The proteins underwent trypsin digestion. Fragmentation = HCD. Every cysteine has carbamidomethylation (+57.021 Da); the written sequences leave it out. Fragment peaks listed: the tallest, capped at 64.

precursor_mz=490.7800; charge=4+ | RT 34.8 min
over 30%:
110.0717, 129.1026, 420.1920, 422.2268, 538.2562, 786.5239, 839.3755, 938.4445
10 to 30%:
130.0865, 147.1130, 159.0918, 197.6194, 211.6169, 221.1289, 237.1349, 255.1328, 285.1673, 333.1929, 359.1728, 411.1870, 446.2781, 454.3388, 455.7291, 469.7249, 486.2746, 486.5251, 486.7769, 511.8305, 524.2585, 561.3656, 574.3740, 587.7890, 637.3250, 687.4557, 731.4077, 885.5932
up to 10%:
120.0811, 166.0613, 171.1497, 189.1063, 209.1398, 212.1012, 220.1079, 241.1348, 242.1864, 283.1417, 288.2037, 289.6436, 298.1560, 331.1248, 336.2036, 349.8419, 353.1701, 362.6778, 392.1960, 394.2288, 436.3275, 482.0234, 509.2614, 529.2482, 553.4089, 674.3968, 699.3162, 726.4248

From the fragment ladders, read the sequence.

The precursor appears at m/z 490.7800 with charge 4+; its neutral mass is 1959.091 Da.

The y series goes from the C-terminus, and its starting value is water plus a proton (19.018):
y1 147.1130: +128.0952 = K
y2 333.1929: +186.0799 = W
y3 446.2781: +113.0852 = L/I
y4 574.3740: +128.0959 = K
y5 687.4557: +113.0817 = L/I
y6 786.5239: +99.0682 = V
y7 885.5932: +99.0693 = V
Last y -> MH+ (whole peptide): 1074.50 = a gap, not read here

b series, N-terminal residue first, counted from a proton (1.007):
b2 285.1673: +284.1600 = a mass that would fit Q + R
b3 422.2268: +137.0595 = H
b4 509.2614: +87.0346 = S
b 839.3755: +330.1141 = a gap, not read here
b 938.4445: +99.0690 = V

Given the precursor mass, the b ion at 938.4445 and the y ion at 885.5932 break bonds that are 137.07 apart: H

Combined: [gap 284.1600]HS[gap 330.1141]VHVVLKLWK. These steps give only the mass of each gap. I and L are not distinguished.

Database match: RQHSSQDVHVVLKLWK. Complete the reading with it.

RQ accounts for the 284.1600 gap (calc. 284.160).
SQD accounts for the 330.1141 gap (calc. 330.118).
The whole peptide comes to 1959.080 Da, against 1959.091 measured.

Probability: 99%
Peak annotations: {"420.1920": "b7^2", "110.0717": "immonium H", "538.2562": "b9^2", "129.1026": "y1-H2O", "938.4445": "b8", "839.3755": "b7", "786.5239": "y6", "422.2268": "b3", "687.4557": "y5", "359.1728": "b9^3", "333.1929": "y2", "237.1349": "internal VH", "885.5932": "y7", "411.1870": "b7-H2O^2", "211.6169": "b3^2", "469.7249": "b8^2", "159.0918": "immonium W", "446.2781": "y3", "147.1130": "y1", "285.1673": "b2", "587.7890": "b10^2", "130.0865": "y1-NH3", "255.1328": "b4^2", "637.3250": "b11^2", "486.5251": "p-NH3^4", "574.3740": "y4", "454.3388": "internal VLKL", "486.7769": "p-NH3^4 iso1", "511.8305": "y8^2", "486.2746": "p-H2O^4", "561.3656": "y9^2", "242.1864": "internal LK", "336.2036": "internal VHV", "289.6436": "b5-H2O^2", "394.2288": "a3", "529.2482": "b9-H2O^2", "362.6778": "b6^2", "209.1398": "internal VH-CO", "674.3968": "y11-NH3^2", "726.4248": "y12^2", "392.1960": "b10^3", "509.2614": "b4", "331.1248": "internal SQD"}